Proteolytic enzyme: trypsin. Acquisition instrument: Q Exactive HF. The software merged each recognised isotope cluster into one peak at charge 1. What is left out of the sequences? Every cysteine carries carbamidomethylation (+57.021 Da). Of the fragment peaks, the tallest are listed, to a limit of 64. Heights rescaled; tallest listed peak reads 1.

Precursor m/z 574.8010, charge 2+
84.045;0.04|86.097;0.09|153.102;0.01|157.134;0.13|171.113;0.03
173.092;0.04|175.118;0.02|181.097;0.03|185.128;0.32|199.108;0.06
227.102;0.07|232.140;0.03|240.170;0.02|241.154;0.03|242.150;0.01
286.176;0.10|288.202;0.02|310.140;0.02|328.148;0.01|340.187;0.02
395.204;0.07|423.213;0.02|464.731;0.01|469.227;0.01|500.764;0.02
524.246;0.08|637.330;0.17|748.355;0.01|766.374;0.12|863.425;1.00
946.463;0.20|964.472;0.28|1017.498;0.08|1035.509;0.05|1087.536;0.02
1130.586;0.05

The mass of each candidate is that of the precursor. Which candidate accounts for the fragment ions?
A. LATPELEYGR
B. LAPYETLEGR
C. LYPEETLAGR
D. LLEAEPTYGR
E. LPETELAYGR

(A)

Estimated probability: 0.99
Identified fragments: immonium E-H2O (84.045) | immonium L/I (86.097) | a2 (157.134) | internal TP-CO (171.113) | internal AT (173.092) | y1 (175.118) | internal TP-H2O (181.097) | b2 (185.128) | internal TP (199.108) | internal PE (227.102) | y2 (232.140) | b3 (286.176) | internal TPE-H2O (310.140) | internal TPE (328.148) | internal PEL (340.187) | y3 (395.204) | y7-H2O(2+) (423.213) | internal PELE (469.227) | y4 (524.246) | y5 (637.330) | y6-H2O (748.355) | y6 (766.374) | y7 (863.425) | y8-H2O (946.463) | y8 (964.472) | y9-H2O (1017.498) | y9 (1035.509)